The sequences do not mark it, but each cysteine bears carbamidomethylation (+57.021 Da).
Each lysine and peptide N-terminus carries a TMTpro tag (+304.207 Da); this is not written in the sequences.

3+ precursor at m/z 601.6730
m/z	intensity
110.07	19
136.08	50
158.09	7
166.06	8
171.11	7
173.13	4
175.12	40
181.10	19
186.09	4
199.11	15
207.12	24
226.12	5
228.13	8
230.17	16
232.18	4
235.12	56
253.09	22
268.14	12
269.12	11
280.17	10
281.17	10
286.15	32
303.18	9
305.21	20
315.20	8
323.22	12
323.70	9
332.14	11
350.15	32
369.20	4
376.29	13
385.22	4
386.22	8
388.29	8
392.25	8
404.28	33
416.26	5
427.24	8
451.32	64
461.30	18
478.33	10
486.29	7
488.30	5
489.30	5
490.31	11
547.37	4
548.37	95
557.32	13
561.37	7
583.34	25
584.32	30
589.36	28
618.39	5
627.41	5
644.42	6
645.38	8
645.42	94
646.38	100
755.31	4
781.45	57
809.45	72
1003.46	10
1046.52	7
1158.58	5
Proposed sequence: VGQGYPHDPPK [0.99]
Mods: only the fixed ones
Elemental formula: C70[13C]14H129N17[15N]4O22
Precursor error: -0.0 ppm
Backbone bonds with an ion: 8 of 10
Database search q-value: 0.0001
From protein: NEDD8-conjugating enzyme Ubc12 (Ube2m, P61082)
Species: Mus musculus
Order not shown by the fragments: P6-D8
Fragment matches:
110.07	19	Imm-H
136.08	50	Imm-Y
158.09	7	int. GQ-28
166.06	8	?
171.11	7	?
173.13	4	?
175.12	40	?
181.10	19	?
186.09	4	int. GQ
199.11	15	?
207.12	24	int. PH-28
226.12	5	?
228.13	8	?
230.17	16	?
232.18	4	?
235.12	56	int. PH
253.09	22	int. HD
268.14	12	?
269.12	11	?
280.17	10	?
281.17	10	?
286.15	32	?
303.18	9	?
305.21	20	tag ion
315.20	8	?
323.22	12	y3^2
323.70	9	?
332.14	11	?
350.15	32	int. PHD
369.20	4	?
376.29	13	a1
385.22	4	?
386.22	8	?
388.29	8	?
392.25	8	?
404.28	33	b1
416.26	5	?
427.24	8	?
451.32	64	y1
461.30	18	b2
478.33	10	?
486.29	7	?
488.30	5	?
489.30	5	?
490.31	11	?
547.37	4	?
548.37	95	y2
557.32	13	?
561.37	7	a3
583.34	25	?
584.32	30	?
589.36	28	b3
618.39	5	a4
627.41	5	y3-18
644.42	6	?
645.38	8	?
645.42	94	y3
646.38	100	b4
755.31	4	?
781.45	57	a5
809.45	72	b5
1003.46	10	?
1046.52	7	?
1158.58	5	b8

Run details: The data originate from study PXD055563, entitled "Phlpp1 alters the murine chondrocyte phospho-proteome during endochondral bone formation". The sample material stems from Mus musculus. Sample conditions: material: chondrocytes; extract: total protein (unenriched); fraction: 04. The digestion used trypsin. Tandem mass spectra were obtained on Orbitrap Fusion Lumos.